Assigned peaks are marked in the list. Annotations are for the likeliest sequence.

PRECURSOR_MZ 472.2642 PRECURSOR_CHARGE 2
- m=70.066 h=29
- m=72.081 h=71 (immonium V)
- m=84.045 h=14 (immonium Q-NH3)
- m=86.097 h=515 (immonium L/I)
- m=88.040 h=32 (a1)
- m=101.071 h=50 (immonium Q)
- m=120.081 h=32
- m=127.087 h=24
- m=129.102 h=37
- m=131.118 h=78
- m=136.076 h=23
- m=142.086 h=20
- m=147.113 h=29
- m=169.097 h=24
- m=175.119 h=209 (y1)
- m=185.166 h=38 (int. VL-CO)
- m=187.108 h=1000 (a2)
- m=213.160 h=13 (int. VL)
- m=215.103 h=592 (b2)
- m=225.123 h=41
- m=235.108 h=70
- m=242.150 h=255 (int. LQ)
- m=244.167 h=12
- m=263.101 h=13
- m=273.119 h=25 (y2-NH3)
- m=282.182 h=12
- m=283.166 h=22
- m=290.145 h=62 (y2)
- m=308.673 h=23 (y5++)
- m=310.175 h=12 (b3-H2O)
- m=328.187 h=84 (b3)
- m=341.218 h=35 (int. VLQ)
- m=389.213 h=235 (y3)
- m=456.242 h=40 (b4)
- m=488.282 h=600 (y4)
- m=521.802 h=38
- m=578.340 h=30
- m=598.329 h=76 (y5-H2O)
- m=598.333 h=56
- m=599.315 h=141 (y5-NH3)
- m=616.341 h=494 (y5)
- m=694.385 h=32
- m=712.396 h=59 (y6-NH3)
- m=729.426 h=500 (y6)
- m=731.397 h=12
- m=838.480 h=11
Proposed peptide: DVLQVVDR
Chance of being right: 0.99
Could also be: none
Formula: C40H70N12O14
Bond coverage: 6 of 7

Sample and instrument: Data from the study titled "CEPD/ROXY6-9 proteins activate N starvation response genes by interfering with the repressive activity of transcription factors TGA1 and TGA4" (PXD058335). This one is from Arabidopsis thaliana. The sample: strain: Col-0; material: root; treatment: biotin 150 µM, 1 h; extract: streptavidin pull-down of biotinylated proteins. Protease: trypsin. MS used: Q Exactive HF. Multiply charged fragments may be listed at their singly charged m/z, since the data were charge-deconvoluted.